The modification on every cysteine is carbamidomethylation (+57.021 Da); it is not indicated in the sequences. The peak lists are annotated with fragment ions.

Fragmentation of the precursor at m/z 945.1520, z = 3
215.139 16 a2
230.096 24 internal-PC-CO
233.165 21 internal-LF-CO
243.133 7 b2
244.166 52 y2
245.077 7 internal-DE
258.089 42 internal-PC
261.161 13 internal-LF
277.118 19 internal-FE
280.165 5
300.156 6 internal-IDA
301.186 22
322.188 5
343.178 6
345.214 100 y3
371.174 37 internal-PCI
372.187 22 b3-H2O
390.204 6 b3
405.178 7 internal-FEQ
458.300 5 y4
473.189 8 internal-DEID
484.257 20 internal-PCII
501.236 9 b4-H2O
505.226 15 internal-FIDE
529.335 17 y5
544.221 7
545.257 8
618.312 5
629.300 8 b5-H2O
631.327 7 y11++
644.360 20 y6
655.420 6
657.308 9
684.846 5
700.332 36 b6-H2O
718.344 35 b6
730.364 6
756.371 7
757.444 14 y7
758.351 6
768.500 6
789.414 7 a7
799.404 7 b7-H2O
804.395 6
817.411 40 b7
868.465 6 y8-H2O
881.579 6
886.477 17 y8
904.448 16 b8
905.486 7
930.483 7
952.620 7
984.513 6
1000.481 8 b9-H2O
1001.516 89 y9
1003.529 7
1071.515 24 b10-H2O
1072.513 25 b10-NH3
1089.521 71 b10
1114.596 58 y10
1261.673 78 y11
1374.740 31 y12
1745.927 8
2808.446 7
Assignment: ELFEQAVSNAPCIIFIDEIDAITPK (99%)
Modified residues: only the fixed ones
Calculated mass: 2832.4255 Da
Explained intensity: 86%
Bond coverage: 17 of 24
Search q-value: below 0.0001
Protein match: Nuclear valosin-containing protein-like (NVL, O15381)
Position in protein: 348-372
Organism: Homo sapiens
Stretches of unproven order: E1-L2, E4-A6, N9-A10, P11-I13, P24-K25

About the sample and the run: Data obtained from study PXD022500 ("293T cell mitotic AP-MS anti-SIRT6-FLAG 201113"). The analysed material came from Homo sapiens. Sample conditions: strain: HEK293T; material: cells; treatment: paclitaxel (mitotic arrest); time: mitosis; medium: DMEM with 10% fetal bovine serum; extract: anti-FLAG immunoprecipitation, in-gel digest. Proteins were proteolysed with trypsin. For these measurements the instrument was Q Exactive HF and fragmentation was done by HCD.